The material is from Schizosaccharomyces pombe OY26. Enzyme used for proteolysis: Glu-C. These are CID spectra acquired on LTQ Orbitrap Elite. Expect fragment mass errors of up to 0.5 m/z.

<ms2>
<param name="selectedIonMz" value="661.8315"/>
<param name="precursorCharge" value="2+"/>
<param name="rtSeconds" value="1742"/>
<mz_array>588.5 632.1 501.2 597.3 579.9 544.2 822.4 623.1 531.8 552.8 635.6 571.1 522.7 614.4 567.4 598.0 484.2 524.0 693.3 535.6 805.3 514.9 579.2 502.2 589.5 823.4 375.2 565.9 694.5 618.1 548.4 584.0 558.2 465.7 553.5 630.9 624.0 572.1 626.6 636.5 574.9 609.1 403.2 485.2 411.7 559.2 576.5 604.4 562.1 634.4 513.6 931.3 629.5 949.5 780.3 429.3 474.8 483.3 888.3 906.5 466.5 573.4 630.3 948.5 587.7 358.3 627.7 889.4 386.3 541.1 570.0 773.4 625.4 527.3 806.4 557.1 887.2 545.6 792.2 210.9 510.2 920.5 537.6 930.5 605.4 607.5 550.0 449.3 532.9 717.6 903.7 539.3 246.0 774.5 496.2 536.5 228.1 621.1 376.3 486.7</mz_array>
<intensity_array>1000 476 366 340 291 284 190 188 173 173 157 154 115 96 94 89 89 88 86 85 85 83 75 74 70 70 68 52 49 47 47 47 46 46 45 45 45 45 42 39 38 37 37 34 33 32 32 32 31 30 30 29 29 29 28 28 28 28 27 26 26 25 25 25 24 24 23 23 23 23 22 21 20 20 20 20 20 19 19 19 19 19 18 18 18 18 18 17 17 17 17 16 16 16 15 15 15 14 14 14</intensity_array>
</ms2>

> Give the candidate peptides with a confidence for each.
{"RASADAGYRRAE": "99%"}

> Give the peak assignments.
375.2 y3, 376.3 y3 iso1, 386.3 b4, 483.3 b5-H2O, 484.2 b5-NH3, 485.2 b5-NH3 iso1, 501.2 b5, 502.2 b5 iso1, 552.8 b10++, 588.5 b11++, 805.3 y7-NH3, 806.4 y7-NH3 iso1, 822.4 y7, 823.4 y7 iso1, 948.5 b9

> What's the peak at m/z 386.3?
At m/z 386.3 the ion is b4, which denotes the first 4 residues (RASA), charge 1+.

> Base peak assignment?
m/z 588.5 is assigned as b11++, that is, the first 11 residues (RASADAGYRRA), charge 2+.

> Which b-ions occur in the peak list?
b4, b5, b9, b10 and b11.